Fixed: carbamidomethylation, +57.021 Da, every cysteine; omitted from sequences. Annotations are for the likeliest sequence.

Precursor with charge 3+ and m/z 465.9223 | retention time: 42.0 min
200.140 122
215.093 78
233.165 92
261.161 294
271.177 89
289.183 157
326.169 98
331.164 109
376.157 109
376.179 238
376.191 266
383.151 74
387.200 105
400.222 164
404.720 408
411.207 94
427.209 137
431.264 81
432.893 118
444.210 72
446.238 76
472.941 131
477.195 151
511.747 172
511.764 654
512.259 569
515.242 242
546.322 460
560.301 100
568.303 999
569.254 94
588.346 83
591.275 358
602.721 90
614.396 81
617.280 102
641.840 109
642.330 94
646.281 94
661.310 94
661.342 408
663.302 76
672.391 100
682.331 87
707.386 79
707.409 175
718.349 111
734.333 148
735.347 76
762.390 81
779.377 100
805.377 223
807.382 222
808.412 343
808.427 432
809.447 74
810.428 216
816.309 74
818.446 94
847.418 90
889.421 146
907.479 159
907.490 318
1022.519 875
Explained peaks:
- 289.183: y3
- 546.322: y5
- 661.342: y6
- 808.427: y7
- 404.720: y7++
- 907.490: y8
- 1022.519: y9
- 511.764: y9++
- 568.303: y10++
- 641.840: y11++
- 261.161: b2
- 588.346: b5
- 200.140: y2-H2O
- 271.177: y3-H2O
- 400.222: y4-H2O
- 233.165: a2
- 376.191: FID internal
- 444.210: DKEA internal
Putative peptide: LFIDVFDKEAAK - 99%
Explained intensity: 49%
Bonds covered: 8 of 11
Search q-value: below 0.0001
Source protein: GMP synthase [glutamine-hydrolyzing] (guaA, B8GVI7)
Position in protein: 309-320
Measured neutral mass: 1394.745 Da
Order not shown by the fragments: K8-E9, A10-K12

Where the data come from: This sample is of Caulobacter vibrioides NA1000 origin. Recorded for this sample: strain: NA1000; medium: PYE. The protein sample was treated with trypsin for digestion. Mass spectrometer: timsTOF Pro.